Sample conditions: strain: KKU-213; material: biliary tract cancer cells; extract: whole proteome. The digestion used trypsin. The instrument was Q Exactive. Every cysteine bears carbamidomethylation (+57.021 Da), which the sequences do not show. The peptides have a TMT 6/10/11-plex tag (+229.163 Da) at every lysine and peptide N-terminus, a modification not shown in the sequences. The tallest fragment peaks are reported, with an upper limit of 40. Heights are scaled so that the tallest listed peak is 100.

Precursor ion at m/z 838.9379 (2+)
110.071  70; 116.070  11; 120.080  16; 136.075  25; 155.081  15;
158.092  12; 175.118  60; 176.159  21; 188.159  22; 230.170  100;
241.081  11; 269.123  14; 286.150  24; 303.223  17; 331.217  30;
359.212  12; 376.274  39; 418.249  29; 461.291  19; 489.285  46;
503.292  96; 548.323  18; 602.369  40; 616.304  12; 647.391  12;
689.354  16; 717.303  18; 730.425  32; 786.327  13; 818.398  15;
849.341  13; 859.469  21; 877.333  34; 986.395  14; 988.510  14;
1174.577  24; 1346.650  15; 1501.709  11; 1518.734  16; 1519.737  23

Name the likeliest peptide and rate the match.
* TSALQEEADSIQR: 0.99

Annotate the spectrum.
y(1)-NH3 at 158.092, y(1) at 175.118, whole tag at 230.170, y(2)-NH3 at 286.150, a(1) at 303.223, b(1) at 331.217, b(2) at 418.249, a(3) at 461.291, b(3) at 489.285, y(4) at 503.292, b(4) at 602.369, y(6) at 689.354, b(5) at 730.425, y(7) at 818.398, b(6) at 859.469, b(7) at 988.510, b(9) at 1174.577, y(12) at 1346.650

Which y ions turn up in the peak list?
y1, y4, y6, y7 and y12.

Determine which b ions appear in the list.
b1, b2, b3, b4, b5, b6, b7 and b9.